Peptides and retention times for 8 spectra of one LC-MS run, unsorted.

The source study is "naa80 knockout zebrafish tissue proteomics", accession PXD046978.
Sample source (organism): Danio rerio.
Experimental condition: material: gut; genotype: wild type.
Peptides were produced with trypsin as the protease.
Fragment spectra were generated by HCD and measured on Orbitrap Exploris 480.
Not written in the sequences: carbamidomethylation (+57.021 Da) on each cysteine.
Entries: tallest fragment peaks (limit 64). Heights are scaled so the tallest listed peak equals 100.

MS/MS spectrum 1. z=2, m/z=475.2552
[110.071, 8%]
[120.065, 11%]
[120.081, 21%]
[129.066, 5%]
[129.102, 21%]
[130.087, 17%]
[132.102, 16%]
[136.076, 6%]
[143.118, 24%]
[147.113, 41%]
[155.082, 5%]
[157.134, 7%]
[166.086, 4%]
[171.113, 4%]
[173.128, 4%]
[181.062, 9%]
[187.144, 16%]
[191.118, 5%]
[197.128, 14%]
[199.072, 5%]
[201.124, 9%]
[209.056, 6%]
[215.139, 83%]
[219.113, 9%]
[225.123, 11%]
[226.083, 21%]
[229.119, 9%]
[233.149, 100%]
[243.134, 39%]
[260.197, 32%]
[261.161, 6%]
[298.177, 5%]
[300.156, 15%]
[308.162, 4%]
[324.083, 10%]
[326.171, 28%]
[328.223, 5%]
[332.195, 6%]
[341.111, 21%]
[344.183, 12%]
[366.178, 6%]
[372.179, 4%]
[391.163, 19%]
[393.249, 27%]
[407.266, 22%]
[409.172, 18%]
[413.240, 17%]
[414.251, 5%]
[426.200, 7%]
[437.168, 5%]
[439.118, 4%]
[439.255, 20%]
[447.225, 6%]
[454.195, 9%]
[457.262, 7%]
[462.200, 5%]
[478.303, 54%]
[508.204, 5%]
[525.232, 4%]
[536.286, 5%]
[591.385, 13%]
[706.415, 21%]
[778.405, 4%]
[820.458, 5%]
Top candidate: ENDLAFIK
How sure: confident, 99%
Ions assigned: y4 478.303, y1 147.113, y2 260.197, y3 407.266, y6 706.415, b3-H2O 341.111, b2-H2O 226.083, Imm-F 120.081, y1-H2O 129.102, y1-NH3 130.087, int. DLA 300.156, y5 591.385, b4-H2O 454.195, int. LAF 332.195, int. DLAF 447.225, y7 820.458, b5-H2O 525.232
Eluted at 70.0 min

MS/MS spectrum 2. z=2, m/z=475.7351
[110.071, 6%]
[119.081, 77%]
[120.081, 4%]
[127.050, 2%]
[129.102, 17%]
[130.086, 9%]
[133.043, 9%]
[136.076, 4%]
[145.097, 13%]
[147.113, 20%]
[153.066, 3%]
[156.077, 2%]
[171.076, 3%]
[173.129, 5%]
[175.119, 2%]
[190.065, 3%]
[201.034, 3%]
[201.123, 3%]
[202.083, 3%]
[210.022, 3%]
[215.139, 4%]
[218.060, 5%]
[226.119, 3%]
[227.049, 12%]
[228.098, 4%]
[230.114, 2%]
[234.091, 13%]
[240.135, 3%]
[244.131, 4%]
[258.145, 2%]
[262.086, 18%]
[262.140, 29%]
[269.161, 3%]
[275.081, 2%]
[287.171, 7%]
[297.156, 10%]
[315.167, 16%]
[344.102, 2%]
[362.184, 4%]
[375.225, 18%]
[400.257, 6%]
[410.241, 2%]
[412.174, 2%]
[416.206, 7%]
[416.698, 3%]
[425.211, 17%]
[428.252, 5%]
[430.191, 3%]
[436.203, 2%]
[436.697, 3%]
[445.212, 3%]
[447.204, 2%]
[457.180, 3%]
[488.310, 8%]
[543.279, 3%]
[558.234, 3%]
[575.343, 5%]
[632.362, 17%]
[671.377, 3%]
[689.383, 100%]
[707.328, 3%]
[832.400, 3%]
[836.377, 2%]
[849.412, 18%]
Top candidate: TCGGSLIDK
How sure: confident, 99%
Ions assigned: y7 689.383, y2 262.140, y1 147.113, b2 262.086, y8 849.412, y3 375.225, y6 632.362, y8 2+ 425.211, y1-H2O 129.102, int. GGSL 315.167, a2 234.091, y1-NH3 130.086, Imm-C(cam) 133.043, y4 488.310, y8-H2O 2+ 416.206, y5 575.343, int. SL-CO 173.129, int. CG 218.060, y2-H2O 244.131, b6-H2O 558.234, y7-H2O 671.377, int. GSL-H2O 240.135, int. SL 201.123, y8-NH3 2+ 416.698, int. GGS 202.083, int. CG-CO 190.065, int. CGG 275.081, int. GSL 258.145
Eluted at 29.2 min

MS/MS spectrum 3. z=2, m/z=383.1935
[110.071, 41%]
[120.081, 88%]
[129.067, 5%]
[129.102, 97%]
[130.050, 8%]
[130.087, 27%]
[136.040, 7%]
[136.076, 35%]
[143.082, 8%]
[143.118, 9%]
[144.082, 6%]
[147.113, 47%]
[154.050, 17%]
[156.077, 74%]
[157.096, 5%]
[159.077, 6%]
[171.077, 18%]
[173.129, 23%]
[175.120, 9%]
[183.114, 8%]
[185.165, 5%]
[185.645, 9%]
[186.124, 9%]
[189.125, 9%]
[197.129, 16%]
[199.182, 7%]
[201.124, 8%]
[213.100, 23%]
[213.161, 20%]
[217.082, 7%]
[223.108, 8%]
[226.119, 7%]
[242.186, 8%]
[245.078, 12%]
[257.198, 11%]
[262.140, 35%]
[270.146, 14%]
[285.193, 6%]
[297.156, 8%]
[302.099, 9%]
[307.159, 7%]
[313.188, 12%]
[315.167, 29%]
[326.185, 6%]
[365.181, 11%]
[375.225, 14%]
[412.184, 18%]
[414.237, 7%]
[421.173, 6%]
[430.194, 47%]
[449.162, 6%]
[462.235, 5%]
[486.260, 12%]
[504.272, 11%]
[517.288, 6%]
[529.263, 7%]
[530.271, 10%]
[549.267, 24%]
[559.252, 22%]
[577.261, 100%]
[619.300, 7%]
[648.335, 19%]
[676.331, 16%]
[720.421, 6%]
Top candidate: KGEDFVA
How sure: probable, 95%
Ions assigned: b5 577.261, Imm-F 120.081, b4 430.194, b3 315.167, a5 549.267, b5-H2O 559.252, a6 648.335, b4-H2O 412.184, b6 676.331, b2 186.124, y2 189.125, int. GED 302.099, b3-H2O 297.156
Eluted at 32.3 min

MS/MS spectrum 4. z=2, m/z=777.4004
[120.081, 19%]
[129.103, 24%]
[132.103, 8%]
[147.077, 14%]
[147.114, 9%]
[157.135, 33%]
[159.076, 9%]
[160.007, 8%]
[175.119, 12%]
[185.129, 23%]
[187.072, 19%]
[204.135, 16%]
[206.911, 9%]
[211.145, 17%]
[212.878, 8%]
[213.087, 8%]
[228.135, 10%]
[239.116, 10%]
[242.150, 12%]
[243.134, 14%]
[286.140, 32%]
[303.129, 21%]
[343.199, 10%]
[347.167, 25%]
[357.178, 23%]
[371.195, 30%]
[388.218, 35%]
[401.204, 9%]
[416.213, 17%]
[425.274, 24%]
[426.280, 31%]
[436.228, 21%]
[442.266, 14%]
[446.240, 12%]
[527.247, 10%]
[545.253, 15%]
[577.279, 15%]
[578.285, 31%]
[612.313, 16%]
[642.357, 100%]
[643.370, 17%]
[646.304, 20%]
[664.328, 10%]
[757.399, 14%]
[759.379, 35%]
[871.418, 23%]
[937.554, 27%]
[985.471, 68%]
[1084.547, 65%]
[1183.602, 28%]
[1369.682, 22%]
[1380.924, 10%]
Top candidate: AIGEVVNNDPVVGDR
How sure: confident, 99%
Ions assigned: y6 642.357, y9 985.471, y10 1084.547, a2 157.135, int. GEV 286.140, b4 371.195, y11 1183.602, y3 347.167, y8 871.418, b2 185.129, y13 1369.682, int. GE 187.072, y4 446.240, b3 242.150, y1 175.119, a4 343.199, int. GE-CO 159.076, int. DP 213.087
Eluted at 62.1 min

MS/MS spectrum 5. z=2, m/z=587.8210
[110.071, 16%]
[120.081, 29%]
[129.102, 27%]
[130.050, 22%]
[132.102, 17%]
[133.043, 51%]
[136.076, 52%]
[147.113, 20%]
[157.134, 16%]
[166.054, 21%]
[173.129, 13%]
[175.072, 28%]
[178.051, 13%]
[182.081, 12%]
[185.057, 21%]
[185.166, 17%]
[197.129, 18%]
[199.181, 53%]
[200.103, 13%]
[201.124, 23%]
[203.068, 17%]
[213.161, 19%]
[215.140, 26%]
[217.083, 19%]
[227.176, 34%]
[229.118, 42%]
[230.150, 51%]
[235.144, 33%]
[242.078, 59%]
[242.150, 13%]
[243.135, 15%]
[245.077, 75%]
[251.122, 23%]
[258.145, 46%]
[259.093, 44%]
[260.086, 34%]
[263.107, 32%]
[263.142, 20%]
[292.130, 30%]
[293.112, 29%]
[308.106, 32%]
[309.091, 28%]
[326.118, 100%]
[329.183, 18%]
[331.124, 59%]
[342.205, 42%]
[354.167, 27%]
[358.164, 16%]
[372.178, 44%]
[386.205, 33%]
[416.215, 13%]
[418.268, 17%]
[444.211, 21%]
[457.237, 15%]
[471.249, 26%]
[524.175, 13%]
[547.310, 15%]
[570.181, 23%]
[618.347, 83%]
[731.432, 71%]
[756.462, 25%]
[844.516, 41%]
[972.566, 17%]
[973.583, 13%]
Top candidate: DSGALIAEATVK
How sure: confident, 99%
Ions assigned: y6 618.347, y7 731.432, b3-H2O 242.078, b4 331.124, y8 844.516, b3 260.086, a2 175.072, y1-H2O 129.102, b5 444.211, b2-H2O 185.057, y1 147.113, int. SGAL 329.183, y10 972.566, y4 418.268, b2 203.068, y5 547.310, int. GAL 242.150, a5 416.215
Eluted at 67.7 min

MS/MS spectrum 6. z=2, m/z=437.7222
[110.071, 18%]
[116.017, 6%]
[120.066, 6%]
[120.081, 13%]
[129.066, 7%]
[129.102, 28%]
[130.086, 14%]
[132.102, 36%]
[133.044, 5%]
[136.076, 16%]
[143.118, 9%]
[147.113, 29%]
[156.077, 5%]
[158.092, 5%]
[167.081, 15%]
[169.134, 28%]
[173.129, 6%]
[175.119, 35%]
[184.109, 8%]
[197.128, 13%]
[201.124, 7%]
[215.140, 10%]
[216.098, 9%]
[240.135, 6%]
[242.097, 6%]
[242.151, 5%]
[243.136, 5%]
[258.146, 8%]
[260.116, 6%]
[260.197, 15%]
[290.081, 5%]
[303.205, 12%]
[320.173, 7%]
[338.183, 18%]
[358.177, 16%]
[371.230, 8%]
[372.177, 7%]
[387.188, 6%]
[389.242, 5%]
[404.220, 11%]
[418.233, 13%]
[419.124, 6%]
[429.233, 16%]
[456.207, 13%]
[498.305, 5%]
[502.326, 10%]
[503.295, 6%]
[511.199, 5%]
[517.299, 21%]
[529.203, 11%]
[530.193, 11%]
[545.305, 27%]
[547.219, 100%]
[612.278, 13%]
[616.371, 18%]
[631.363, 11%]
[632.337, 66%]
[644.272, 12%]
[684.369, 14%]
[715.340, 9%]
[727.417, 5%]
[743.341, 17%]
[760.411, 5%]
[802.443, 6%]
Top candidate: KEECPVI
How sure: probable, 95%
Ions assigned: b4 547.219, y1 132.102, b6 743.341, b5 644.272, b4-NH3 530.193, b4-H2O 529.203, b2 258.146, b6 2+ 372.177, int. EEC 419.124, b2-H2O 240.135, b3 387.188, Imm-C(cam) 133.044
Eluted at 33.5 min

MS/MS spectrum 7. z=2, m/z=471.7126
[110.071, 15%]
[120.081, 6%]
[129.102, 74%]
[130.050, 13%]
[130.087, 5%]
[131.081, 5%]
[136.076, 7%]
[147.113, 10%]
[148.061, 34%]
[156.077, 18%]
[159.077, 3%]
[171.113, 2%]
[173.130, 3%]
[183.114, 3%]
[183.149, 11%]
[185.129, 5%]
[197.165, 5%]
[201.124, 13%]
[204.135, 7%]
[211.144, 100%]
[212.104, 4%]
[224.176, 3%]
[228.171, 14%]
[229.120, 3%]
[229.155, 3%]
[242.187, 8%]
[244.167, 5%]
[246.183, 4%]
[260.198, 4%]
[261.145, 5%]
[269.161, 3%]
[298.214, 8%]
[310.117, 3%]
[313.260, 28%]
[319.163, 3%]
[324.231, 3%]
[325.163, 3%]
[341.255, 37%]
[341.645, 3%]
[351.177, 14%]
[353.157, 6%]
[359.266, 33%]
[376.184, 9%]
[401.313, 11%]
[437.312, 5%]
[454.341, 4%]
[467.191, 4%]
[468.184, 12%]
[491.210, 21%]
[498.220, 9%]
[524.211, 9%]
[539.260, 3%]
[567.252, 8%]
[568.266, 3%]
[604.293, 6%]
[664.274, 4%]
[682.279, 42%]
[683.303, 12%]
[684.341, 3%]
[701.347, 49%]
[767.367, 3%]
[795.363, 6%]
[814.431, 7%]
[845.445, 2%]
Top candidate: SAGHDVDLE
How sure: confident, 99%
Ions assigned: b7 682.279, y1 148.061, Imm-H 110.071, y1-H2O 130.050, b5 468.184, b6 567.252, b8 795.363, b4 353.157, a2 131.081, y2 261.145, int. HDVD 467.191, b7-H2O 664.274, int. GHD 310.117, a4 325.163, a8 767.367, b2 159.077, a6 539.260, b7 2+ 341.645
Eluted at 29.0 min

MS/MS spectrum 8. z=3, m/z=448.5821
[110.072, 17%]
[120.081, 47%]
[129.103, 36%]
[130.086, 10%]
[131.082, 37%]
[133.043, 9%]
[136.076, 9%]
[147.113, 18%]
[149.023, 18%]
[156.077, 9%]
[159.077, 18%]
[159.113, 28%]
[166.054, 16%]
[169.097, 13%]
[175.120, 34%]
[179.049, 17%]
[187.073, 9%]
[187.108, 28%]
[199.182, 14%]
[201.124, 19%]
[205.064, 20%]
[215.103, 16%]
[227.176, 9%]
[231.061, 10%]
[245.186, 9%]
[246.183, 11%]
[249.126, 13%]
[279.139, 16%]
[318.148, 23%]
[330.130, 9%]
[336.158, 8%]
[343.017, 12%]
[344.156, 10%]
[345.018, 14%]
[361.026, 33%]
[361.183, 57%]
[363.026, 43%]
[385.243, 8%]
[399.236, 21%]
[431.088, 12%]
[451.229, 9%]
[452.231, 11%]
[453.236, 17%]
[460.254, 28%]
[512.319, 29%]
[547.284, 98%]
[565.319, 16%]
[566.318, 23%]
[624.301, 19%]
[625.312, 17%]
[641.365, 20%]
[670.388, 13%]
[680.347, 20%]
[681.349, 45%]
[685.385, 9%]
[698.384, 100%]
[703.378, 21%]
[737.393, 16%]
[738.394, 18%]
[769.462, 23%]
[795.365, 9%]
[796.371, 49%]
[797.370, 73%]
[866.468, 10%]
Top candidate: RLELEGVSVGER
How sure: confident, 99%
Ions assigned: b6 698.384, y5 547.284, y3 361.183, y1 175.120, b4 512.319, y4 460.254, b3 399.236, y7 703.378, b5 641.365, a6 670.388, y3-NH3 344.156, b8-H2O 866.468
Eluted at 54.8 min